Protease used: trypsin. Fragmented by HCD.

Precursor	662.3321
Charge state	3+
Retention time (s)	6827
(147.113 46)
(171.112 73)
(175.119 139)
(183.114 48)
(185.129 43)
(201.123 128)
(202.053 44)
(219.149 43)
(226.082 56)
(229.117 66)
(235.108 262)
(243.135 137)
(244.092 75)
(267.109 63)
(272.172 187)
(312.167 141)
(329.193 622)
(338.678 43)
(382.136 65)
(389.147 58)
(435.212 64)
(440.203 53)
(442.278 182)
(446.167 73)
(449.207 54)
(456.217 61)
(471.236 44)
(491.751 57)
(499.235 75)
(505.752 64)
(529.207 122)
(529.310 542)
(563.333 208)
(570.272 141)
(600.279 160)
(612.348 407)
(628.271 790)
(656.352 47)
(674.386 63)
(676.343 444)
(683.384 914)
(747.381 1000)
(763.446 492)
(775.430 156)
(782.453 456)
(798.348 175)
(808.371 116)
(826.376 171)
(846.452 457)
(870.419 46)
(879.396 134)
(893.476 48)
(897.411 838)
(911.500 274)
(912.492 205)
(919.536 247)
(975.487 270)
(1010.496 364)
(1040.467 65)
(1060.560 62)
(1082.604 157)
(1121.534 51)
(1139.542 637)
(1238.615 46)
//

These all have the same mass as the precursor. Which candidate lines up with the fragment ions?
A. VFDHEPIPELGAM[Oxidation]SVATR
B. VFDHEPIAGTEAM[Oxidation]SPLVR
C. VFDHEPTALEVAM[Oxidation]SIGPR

Option: C; peptide: VFDHEPTALEVAM[Oxidation]SIGPR.

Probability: 0.99
Labelled peaks: internal VA 171.112, y1 175.119, internal SI-H2O 183.114, internal AL 185.129, internal SI 201.123, a2 219.149, internal EV 229.117, internal LE 243.135, internal HE 267.109, y2 272.172, y3-NH3 312.167, y3 329.193, y6++ 338.678, internal DHE 382.136, b8-H2O++ 440.203, y4 442.278, b8++ 449.207, a4 471.236, b4 499.235, b9++ 505.752, internal FDHE 529.207, y5 529.310, b10++ 570.272, a5 600.279, y6-CH4SO 612.348, b5 628.271, y6 676.343, y7-CH4SO 683.384, y7 747.381, y8-CH4SO 782.453, b7-H2O 808.371, b7 826.376, y8 846.452, b8-H2O 879.396, b8 897.411, y9-CH4SO 911.500, y9 975.487, b9 1010.496, b10-H2O 1121.534, b10 1139.542, b11 1238.615